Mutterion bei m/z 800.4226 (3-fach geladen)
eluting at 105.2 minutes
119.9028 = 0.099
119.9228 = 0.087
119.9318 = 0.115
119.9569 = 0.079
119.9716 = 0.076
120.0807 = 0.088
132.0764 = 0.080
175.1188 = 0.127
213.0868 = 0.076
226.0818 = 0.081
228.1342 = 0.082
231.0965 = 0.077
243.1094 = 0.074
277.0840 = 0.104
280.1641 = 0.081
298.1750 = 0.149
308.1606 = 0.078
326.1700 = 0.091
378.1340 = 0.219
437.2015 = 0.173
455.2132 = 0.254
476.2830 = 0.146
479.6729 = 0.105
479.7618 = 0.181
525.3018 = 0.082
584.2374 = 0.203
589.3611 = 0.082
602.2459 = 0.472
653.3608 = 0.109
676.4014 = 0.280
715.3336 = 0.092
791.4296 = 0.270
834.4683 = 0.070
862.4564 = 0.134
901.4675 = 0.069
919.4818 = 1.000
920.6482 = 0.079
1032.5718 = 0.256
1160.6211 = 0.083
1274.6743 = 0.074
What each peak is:
ion	m/z
y1	175.1188
TE-H2O internal	213.0868
LN internal	228.1342
TE internal	231.0965
NQ internal	243.1094
EM[Oxidation] internal	277.0840
a3	298.1750
b3-H2O	308.1606
b3	326.1700
TEM[Oxidation] internal	378.1340
b4-H2O	437.2015
b4	455.2132
y4	476.2830
PSILN internal	525.3018
b5-H2O	584.2374
y5	589.3611
b5	602.2459
PSILNQ internal	653.3608
y6	676.4014
b6	715.3336
y7	791.4296
y16-NH3 2+	834.4683
y8	862.4564
y9-H2O	901.4675
y9	919.4818
y10	1032.5718
y11	1160.6211
y12	1274.6743
Shortlist:
#1 [Gln->pyro-Glu]-QLTEM[Oxidation]LPSILNQLGADSLTSLR, probability 0.99
Precursor mass error: +1.9 ppm | Explained intensity: 81% | Cleavages seen: 14 of 21 | Protein: Transcription factor BTF3 (BTF3, P20290) | Taxon: Homo sapiens | Measured neutral mass: 2398.246 Da | Residues whose order the peaks leave open: Q1-T3, P7-L10, T19-L21

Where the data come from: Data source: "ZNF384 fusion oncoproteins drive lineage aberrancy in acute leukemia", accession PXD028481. organism=Homo sapiens. Proteins were digested with trypsin. How were the spectra acquired? On Q Exactive, using HCD.